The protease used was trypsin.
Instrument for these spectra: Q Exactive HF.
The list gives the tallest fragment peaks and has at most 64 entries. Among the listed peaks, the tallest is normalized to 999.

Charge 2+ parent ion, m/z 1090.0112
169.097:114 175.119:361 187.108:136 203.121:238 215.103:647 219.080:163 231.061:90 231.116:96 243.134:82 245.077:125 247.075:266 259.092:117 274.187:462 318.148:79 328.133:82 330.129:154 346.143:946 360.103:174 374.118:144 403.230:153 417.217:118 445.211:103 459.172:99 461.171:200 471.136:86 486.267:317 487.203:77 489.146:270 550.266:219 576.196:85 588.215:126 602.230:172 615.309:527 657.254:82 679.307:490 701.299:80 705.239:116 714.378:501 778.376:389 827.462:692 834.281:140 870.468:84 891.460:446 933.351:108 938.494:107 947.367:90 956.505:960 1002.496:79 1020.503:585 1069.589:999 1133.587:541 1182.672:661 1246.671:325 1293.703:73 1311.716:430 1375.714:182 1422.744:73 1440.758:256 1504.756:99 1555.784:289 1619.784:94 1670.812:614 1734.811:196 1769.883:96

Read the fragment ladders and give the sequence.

With a charge of 2+, the precursor at m/z 1090.0112 amounts to 2178.008 Da as a neutral molecule.

y ions in order from the C-terminus, measured from water plus a proton (19.018):
y1 175.119: +156.101 = R
y2 274.187: +99.068 = V
y3 403.230: +129.043 = E
y4 550.266: +147.036 = M(+15.99)
y5 679.307: +129.041 = E
y6 778.376: +99.069 = V
y7 891.460: +113.084 = L/I
y8 1020.503: +129.043 = E
y9 1133.587: +113.084 = L/I
y10 1246.671: +113.084 = L/I
y11 1375.714: +129.043 = E
y12 1504.756: +129.042 = E
y13 1619.784: +115.028 = D
y14 1734.811: +115.027 = D
Remaining mass between the last y ion and MH+: 444.20 = a stretch that the mass alone does not identify

b ladder, starting at 1.007 for a proton, read from the N-terminus:
b2 215.103: +214.096 = maybe D + V; order not shown
b3 346.143: +131.040 = M
b4 445.211: +99.068 = V
b(n) 933.351: +488.140 = a stretch that the mass alone does not identify

Putting the steps together: [214.096]MVDDEELLELVEM[Oxidation]EVR. This is not a full sequence. L stands for leucine or isoleucine, which have the same mass.

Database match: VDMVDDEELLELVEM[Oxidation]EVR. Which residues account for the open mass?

VD weighs 214.095, for the gap of 214.096.
Peptide mass: 2178.007 Da (calculated).

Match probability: 99%
Fragment assignments: 175.12 is y1; 274.19 is y2; 403.23 is y3; 550.27 is y4; 679.31 is y5; 778.38 is y6; 891.46 is y7; 1020.50 is y8; 1133.59 is y9; 1246.67 is y10; 1375.71 is y11; 1504.76 is y12; 1619.78 is y13; 1734.81 is y14; 215.10 is b2; 346.14 is b3; 445.21 is b4; 933.35 is b8; 486.27 is y4-CH4SO; 615.31 is y5-CH4SO; 714.38 is y6-CH4SO; 827.46 is y7-CH4SO; 956.51 is y8-CH4SO; 1002.50 is y8-H2O; 1069.59 is y9-CH4SO; 1182.67 is y10-CH4SO; 1311.72 is y11-CH4SO; 1440.76 is y12-CH4SO; 1555.78 is y13-CH4SO; 1670.81 is y14-CH4SO; 1769.88 is y15-CH4SO; 328.13 is b3-H2O; 657.25 is b6-H2O; 187.11 is a2; 318.15 is a3; 417.22 is a4; 203.12 is int. MV-CO; 219.08 is int. DM-CO; 231.06 is int. DD; 231.12 is int. MV; 243.13 is int. EL; 245.08 is int. DE; 247.08 is int. DM; 259.09 is int. EE; 330.13 is int. VDD; 360.10 is int. DDE; 374.12 is int. DEE; 459.17 is int. VDDE; 461.17 is int. DMVD; 487.20 is int. DEEL; 489.15 is int. DDEE